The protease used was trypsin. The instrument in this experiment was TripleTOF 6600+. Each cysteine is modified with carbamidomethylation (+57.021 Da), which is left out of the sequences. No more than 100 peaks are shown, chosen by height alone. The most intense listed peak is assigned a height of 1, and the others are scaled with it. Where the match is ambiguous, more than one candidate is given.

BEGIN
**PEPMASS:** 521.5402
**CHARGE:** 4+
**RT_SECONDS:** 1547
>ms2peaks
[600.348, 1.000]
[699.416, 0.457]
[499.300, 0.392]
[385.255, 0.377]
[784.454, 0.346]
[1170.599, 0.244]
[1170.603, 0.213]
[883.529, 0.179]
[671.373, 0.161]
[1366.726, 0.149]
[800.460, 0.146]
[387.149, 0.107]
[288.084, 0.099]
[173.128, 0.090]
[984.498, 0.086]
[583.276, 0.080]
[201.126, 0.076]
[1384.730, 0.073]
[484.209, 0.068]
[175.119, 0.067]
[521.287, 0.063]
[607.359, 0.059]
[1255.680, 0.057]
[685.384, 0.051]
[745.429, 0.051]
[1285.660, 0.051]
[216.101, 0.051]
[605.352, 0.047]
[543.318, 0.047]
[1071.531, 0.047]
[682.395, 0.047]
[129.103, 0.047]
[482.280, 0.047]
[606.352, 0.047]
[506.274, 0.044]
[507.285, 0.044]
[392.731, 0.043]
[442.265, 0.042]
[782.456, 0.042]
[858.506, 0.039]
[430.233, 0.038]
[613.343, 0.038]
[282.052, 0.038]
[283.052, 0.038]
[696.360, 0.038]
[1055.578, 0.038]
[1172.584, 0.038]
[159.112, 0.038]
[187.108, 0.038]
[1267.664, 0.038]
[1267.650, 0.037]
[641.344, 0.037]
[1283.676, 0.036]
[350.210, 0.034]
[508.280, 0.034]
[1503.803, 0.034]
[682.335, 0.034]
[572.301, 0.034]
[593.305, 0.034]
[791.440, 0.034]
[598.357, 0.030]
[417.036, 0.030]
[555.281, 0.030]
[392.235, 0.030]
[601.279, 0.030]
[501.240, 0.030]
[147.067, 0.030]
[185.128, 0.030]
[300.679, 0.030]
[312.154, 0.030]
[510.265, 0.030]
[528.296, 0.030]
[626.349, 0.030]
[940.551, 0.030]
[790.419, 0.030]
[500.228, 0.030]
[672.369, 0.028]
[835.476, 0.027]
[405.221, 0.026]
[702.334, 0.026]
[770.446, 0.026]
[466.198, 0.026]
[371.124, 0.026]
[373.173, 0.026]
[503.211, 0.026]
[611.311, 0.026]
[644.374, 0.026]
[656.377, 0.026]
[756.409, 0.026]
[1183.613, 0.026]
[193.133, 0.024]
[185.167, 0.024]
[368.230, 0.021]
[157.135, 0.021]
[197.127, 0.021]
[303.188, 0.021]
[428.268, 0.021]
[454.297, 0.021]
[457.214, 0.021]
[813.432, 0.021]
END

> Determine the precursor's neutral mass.
A neutral mass of 2082.132 Da follows from (m/z − 1.00728) × 4.

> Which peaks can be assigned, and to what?
a2 at 159.112, y1 at 175.119, b2 at 187.108, y3^2 at 193.133, int. GDD at 288.084, y5^2 at 300.679, y6^2 at 350.210, y3-NH3 at 368.230, y3 at 385.255, int. VGDD at 387.149, b7^2 at 392.731, b4 at 430.233, b8^2 at 442.265, y4-NH3 at 482.280, y4 at 499.300, y9-NH3^2 at 506.274, b10^2 at 528.296, b5 at 543.318, y10^2 at 572.301, y5 at 600.348, y12-H2O^2 at 641.344, b6 at 671.373, y6-NH3 at 682.395, y6 at 699.416, y7-H2O at 782.456, b7 at 784.454, y7 at 800.460, b8 at 883.529, b9 at 940.551, b10 at 1055.578, b11 at 1170.599, y11-NH3 at 1183.613, b12 at 1283.676, b13-H2O at 1366.726, b13 at 1384.730

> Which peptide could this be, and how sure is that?
VSDKIQIVGDDLTVTNPLR, confident, 99%

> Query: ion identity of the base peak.
Peak at m/z 600.348, assigned y5: the last 5 residues (TNPLR), charge 1+.

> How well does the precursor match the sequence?
From the calculated m/z, 521.5403, an error of -0.2 ppm follows.